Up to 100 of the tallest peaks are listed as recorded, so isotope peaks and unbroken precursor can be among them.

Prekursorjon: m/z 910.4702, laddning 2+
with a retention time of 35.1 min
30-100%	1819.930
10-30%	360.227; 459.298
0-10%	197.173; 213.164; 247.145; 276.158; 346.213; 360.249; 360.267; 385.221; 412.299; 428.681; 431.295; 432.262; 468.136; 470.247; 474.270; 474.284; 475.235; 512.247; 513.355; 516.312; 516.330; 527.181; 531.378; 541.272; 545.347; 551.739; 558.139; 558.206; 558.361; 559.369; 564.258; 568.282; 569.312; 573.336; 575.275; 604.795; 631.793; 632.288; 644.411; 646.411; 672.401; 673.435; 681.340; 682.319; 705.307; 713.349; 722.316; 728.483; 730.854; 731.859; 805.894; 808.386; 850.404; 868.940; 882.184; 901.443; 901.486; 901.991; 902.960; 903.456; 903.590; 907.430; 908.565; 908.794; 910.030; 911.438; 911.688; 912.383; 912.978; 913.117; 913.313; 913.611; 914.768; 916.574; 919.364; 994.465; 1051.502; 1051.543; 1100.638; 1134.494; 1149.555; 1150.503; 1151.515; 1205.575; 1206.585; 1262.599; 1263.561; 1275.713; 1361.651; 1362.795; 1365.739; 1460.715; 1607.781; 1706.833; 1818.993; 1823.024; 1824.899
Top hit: IVFVVGGPGSGKGTQC[Carbamidomethyl]EK
Confidence: very high
Modified residues: carbamidomethylation on C16
Formula: C79H130N22O25S
Monoisotopic mass: 1818.9298 Da
Precursor error: -2.2 ppm
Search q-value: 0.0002
Residues the ladder does not order: G13-C16, E17-K18
What each peak is: {"213.164": "b_2", "276.158": "y_2", "346.213": "internal-VFV", "360.227": "b_3", "459.298": "b_4", "558.361": "b_5", "631.793": "y_13++", "644.411": "a_7", "672.401": "b_7", "681.340": "y_14++", "722.316": "y_6", "730.854": "y_15++", "850.404": "y_7", "901.486": "prec-H2O++", "901.991": "prec-H2O++ isotope", "907.430": "y_8", "994.465": "y_9", "1051.502": "y_10", "1205.575": "y_12", "1206.585": "y_12 isotope", "1262.599": "y_13", "1361.651": "y_14", "1460.715": "y_15", "1607.781": "y_16", "1706.833": "y_17", "1819.930": "prec"}

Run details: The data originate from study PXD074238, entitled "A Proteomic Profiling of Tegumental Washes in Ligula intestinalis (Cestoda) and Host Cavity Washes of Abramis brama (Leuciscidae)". Experimental condition: extract: PBS wash with protease inhibitors. Enzyme: trypsin. The mass spectrometer was timsTOF Pro.